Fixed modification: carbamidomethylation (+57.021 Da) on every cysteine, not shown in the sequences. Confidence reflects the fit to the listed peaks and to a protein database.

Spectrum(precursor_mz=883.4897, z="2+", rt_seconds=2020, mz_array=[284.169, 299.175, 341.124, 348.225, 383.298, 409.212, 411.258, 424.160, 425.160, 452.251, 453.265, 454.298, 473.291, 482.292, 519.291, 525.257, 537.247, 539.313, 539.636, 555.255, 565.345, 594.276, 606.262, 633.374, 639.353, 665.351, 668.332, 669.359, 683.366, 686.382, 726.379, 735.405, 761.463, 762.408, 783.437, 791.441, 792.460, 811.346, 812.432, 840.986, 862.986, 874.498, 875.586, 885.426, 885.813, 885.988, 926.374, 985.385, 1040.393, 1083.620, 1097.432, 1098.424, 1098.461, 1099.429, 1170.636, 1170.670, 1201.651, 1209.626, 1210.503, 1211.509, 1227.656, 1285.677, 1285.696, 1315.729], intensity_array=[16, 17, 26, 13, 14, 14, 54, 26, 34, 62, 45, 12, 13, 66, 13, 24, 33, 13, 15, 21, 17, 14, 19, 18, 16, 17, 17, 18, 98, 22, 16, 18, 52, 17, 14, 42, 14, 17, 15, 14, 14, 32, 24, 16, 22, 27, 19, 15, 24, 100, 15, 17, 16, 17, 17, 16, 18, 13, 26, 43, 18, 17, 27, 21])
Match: SPLLAGGSPPQPVLPAHK
ID confidence: 90%
Mods: none; Share of listed intensity explained: 43%; Backbone bonds with an ion: 10 of 17; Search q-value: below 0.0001
Peak annotations:
mz,ion
284.169,y2
452.251,y4
565.345,y5
761.463,y7
1083.620,y10
1170.670,y11
1227.656,y12
791.441,y16^2+
411.258,b4
482.292,b5
539.313,b6
683.366,b8
1201.651,b13
669.359,y14-H2O^2+
665.351,b8-H2O
762.408,b9-H2O
454.298,a5
874.498,parent-H2O^2+
519.291,internal PPQPV

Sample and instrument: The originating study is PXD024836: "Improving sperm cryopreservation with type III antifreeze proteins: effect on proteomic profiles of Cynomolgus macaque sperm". Recorded for this sample: organism: Macaca fascicularis; material: sperm. Protease for the digest: trypsin. Data acquired on timsTOF Pro.